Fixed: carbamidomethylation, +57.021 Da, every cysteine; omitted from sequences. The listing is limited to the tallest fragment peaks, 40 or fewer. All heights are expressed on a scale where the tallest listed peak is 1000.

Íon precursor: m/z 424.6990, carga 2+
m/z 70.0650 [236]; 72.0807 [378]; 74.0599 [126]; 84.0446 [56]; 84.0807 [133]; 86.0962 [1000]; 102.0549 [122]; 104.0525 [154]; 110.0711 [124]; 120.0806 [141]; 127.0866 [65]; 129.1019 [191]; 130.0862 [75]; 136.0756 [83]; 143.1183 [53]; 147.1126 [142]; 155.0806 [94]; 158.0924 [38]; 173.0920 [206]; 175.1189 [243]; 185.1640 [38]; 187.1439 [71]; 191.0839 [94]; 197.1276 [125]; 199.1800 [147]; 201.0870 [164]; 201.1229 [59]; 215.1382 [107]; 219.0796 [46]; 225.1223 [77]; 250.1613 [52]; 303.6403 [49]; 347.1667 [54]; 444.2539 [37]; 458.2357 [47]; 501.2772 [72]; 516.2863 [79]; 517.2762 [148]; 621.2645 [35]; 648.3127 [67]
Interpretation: AEMGLGDR
Assignment confidence: highly likely
Could also be: -
Chemical formula: C33H57N11O13S
Monoisotopic mass: 847.3858 Da
Bonds covered: 4 of 7
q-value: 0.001
Source protein: Sodium-dependent phosphate transporter 1 (SLC20A1, Q8WUM9)
Location: 486-493
Organism: Homo sapiens
Precursor neutral mass: 847.383 Da
Order taken from the database: A1-E2, G4-L5, G6-D7
Peak labels: 84.0446 -> imm E-H2O; 86.0962 -> imm L/I; 102.0549 -> imm E; 104.0525 -> imm M; 158.0924 -> y1-NH3; 173.0920 -> a2; 175.1189 -> y1; 201.0870 -> b2; 347.1667 -> y3; 517.2762 -> y5; 648.3127 -> y6

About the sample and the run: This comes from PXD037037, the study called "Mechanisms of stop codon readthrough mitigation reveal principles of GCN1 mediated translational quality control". Species in the dataset: Caenorhabditis elegans and Homo sapiens. The study examines how metazoan cells clear proteins made by stop codon readthrough into the 3′UTR, involving the BAG6 chaperone complex and the ribosome collision sensor GCN1. Proteomics covers affinity pull-downs (GFP-Trap interactome and mRNA pull-down of a YFP reporter) from C. elegans and samples from human HEK293 cells. Proteins were proteolysed with trypsin. How were the spectra acquired? On Q Exactive HF, using HCD.